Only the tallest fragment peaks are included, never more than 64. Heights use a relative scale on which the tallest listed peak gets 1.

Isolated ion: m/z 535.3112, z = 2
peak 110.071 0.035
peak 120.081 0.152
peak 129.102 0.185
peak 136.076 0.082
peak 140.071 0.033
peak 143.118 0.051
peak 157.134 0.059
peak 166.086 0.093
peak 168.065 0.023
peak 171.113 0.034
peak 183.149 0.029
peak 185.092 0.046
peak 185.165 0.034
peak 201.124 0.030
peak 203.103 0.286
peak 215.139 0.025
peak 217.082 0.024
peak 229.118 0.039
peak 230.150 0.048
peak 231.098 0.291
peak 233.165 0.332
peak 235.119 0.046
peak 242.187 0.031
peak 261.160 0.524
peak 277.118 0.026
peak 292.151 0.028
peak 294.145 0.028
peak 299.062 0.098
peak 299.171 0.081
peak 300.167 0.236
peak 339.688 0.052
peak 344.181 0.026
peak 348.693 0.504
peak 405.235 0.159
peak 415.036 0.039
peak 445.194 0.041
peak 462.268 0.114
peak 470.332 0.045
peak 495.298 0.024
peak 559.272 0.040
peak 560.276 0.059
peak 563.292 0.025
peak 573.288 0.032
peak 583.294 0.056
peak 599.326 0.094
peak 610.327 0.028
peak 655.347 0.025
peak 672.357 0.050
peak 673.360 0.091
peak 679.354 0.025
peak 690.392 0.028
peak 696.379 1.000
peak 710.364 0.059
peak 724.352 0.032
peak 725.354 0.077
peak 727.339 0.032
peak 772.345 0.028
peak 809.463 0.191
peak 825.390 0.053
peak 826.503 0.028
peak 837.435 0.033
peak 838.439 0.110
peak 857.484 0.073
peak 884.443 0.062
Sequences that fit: {"FLLPHSSRL": "99%"}
Elemental formula: C50H80N14O12 | Monoisotopic mass: 1068.6080 Da | Matched intensity: 54% | Cleavages seen: 4 of 8 | From protein: Mannosyl-oligosaccharide 1,2-alpha-mannosidase IC (MAN1C1, Q9NR34) | Location: 41-49 | Observed mass: 1068.608 Da
Assigned peaks: 696.38 [y6+], 261.16 [b2+], 348.69 [y6++], 233.17 [a2+], 300.17 [y5++], 809.46 [y7+], 405.24 [y7++], 120.08 [immonium F], 462.27 [y4+], 599.33 [y5+], 339.69 [y6-H2O++], 235.12 [PH internal], 110.07 [immonium H], 679.35 [y6-NH3+]

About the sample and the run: The sample comes from Homo sapiens. The sample: extract: HLA-I bound peptides (immunoprecipitation). There was no protease digestion in this experiment. Fragmentation: HCD; instrument: Orbitrap Fusion Lumos.